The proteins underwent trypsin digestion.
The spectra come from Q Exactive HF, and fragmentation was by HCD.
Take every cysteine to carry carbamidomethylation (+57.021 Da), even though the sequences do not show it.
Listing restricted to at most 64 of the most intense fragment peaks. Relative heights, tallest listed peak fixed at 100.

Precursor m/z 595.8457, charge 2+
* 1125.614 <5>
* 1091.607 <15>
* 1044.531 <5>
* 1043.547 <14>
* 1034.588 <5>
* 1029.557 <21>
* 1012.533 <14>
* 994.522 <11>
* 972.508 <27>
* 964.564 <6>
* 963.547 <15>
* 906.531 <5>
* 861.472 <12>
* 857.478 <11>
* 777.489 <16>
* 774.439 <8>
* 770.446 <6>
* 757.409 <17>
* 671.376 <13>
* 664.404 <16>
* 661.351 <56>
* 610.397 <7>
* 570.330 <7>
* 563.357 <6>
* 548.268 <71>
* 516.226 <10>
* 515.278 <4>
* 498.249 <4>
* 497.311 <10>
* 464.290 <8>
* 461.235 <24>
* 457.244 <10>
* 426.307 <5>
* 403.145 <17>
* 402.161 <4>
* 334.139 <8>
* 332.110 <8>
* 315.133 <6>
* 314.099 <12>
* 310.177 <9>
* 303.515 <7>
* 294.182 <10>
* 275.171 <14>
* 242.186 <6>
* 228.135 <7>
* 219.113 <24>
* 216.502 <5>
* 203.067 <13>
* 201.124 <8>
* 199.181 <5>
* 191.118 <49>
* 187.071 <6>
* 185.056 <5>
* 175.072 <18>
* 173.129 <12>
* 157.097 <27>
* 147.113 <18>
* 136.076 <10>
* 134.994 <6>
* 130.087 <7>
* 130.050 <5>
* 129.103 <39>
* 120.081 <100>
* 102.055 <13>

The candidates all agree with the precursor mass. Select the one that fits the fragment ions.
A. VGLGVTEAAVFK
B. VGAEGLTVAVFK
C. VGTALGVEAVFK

Selected: B, VGAEGLTVAVFK. The b and y ions that match come to 6 for A, 11 for B and 6 for C.

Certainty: 98%
Peak labels:
102.06 → imm(E)
120.08 → imm(F)
129.10 → a2
130.09 → y1-NH3
147.11 → y1
157.10 → b2
228.14 → b3
294.18 → y2
315.13 → internal GAEG
464.29 → y4
563.36 → y5
664.40 → y6
777.49 → y7
963.55 → y9
1034.59 → y10
1091.61 → y11